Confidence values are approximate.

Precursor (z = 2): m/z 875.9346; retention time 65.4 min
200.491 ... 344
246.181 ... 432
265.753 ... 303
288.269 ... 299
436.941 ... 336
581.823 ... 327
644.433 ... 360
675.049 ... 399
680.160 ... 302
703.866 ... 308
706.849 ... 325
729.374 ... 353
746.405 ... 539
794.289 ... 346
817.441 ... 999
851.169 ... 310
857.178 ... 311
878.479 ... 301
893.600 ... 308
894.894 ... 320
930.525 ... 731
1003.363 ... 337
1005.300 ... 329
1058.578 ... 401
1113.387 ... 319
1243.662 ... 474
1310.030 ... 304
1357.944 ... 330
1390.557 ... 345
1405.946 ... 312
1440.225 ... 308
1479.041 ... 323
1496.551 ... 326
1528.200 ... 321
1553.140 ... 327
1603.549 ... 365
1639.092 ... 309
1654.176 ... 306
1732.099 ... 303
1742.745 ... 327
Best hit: GAESYGQQLAATNDVVK 90%
Mods: none
Theoretical neutral mass: 1749.8533 Da
Error: +0.7 ppm
Explained intensity: 29%
Backbone bonds with an ion: 7 of 16
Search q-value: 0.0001
Protein: Peptidase M11 gametolysin domain-containing protein (CHLRE_13g605200v5, A0A2K3D1D8)
Residues: 393-409
Species: Chlamydomonas reinhardtii
Stretches of unproven order: G1-S4, G6-Q7, A11-V15, V16-K17
Labelled peaks:
200.491 ... 344 = n/a
246.181 ... 432 = y2
265.753 ... 303 = n/a
288.269 ... 299 = n/a
436.941 ... 336 = n/a
581.823 ... 327 = n/a
644.433 ... 360 = n/a
675.049 ... 399 = n/a
680.160 ... 302 = n/a
703.866 ... 308 = y13²⁺
706.849 ... 325 = n/a
729.374 ... 353 = y7-NH3
746.405 ... 539 = y7
794.289 ... 346 = n/a
817.441 ... 999 = y8
851.169 ... 310 = n/a
857.178 ... 311 = n/a
878.479 ... 301 = n/a
893.600 ... 308 = n/a
894.894 ... 320 = n/a
930.525 ... 731 = y9
1003.363 ... 337 = n/a
1005.300 ... 329 = n/a
1058.578 ... 401 = y10
1113.387 ... 319 = n/a
1243.662 ... 474 = y12
1310.030 ... 304 = n/a
1357.944 ... 330 = n/a
1390.557 ... 345 = n/a
1405.946 ... 312 = n/a
1440.225 ... 308 = n/a
1479.041 ... 323 = n/a
1496.551 ... 326 = n/a
1528.200 ... 321 = n/a
1553.140 ... 327 = n/a
1603.549 ... 365 = n/a
1639.092 ... 309 = n/a
1654.176 ... 306 = n/a
1732.099 ... 303 = n/a
1742.745 ... 327 = n/a

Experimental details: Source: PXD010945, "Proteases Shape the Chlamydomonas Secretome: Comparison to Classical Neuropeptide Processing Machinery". The origin of the sample is Chlamydomonas reinhardtii. Digestion was done with trypsin. Note that the instrument was Orbitrap Fusion.